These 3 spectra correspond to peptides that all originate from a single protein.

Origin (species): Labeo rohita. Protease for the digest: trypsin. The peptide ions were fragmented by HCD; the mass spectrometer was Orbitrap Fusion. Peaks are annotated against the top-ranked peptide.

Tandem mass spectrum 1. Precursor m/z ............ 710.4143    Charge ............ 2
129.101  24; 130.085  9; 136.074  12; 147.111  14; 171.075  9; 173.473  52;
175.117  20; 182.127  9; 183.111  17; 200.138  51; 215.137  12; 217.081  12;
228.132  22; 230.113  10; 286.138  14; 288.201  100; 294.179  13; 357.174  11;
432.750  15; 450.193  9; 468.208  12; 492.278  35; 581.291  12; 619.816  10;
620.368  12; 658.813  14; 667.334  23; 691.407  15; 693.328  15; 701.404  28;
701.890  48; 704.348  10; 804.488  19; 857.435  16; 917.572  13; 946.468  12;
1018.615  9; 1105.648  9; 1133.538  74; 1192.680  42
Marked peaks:
129.10 y1-H2O
130.09 y1-NH3
147.11 y1
200.14 a2
228.13 b2
294.18 y2
492.28 y4
620.37 y5
691.41 y6
701.40 parent-H2O++
701.89 parent-NH3++
804.49 y7
917.57 y8
1018.62 y9
1105.65 y10
1192.68 y11
Best candidate: QVSSTLLAKPTFK, probability 99%

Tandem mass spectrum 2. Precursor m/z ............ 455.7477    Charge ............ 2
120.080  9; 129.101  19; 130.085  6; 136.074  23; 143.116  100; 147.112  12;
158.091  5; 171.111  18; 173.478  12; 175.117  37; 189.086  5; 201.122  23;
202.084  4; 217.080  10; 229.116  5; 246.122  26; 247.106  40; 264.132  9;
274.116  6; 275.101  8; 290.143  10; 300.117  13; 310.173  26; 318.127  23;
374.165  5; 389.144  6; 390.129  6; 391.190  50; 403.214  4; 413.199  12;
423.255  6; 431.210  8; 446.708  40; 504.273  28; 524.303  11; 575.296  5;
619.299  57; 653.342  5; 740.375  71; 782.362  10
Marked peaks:
129.10 y1-H2O
130.09 y1-NH3
136.07 Y immonium
143.12 a2
147.11 y1
171.11 b2
300.12 int(SET-H2O)
310.17 y2
318.13 int(SET)
423.26 y3
431.21 int(SETL)
524.30 y4
653.34 y5
740.38 y6
Best candidate: AVSETLYK, probability 99%
Likely co-fragmented peptide: QYDITDR/2 at m/z 455.72, with y1 175.12, y2 290.14, y3 391.19, y4 504.27, y5 619.30, y6 782.36

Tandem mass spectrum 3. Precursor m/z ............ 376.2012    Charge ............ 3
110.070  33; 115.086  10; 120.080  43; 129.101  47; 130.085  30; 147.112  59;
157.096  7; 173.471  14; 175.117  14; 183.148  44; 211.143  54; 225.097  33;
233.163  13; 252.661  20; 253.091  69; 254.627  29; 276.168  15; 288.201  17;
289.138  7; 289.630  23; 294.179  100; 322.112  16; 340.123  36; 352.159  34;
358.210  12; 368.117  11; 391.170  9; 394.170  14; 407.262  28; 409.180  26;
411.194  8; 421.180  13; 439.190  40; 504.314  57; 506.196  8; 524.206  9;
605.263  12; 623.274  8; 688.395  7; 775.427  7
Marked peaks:
110.07 H immonium
120.08 F immonium
129.10 y1-H2O
130.09 y1-NH3
147.11 y1
183.15 int(PL-CO)
211.14 int(PL)
225.10 int(HS)
252.66 y4++
253.09 int(DH)
276.17 y2-H2O
294.18 y2
322.11 int(DHS-H2O)
340.12 int(DHS)
352.16 b3
358.21 int(PLF)
407.26 y3
409.18 int(HSPS)
411.19 a4
421.18 b4-H2O
439.19 b4
504.31 y4
605.26 b6-H2O
623.27 b6
688.40 y6
775.43 y7
Best candidate: VDHSPSPLFK, probability 99%

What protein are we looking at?
Uridylate-specific endoribonuclease (ROHU_011728, A0A498L5V8).

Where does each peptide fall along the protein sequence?
AVSETLYK (85-92), VDHSPSPLFK (120-129), QVSSTLLAKPTFK (130-142).

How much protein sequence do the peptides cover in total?
Residues covered: 31; residues in the protein: 352; coverage: 9%.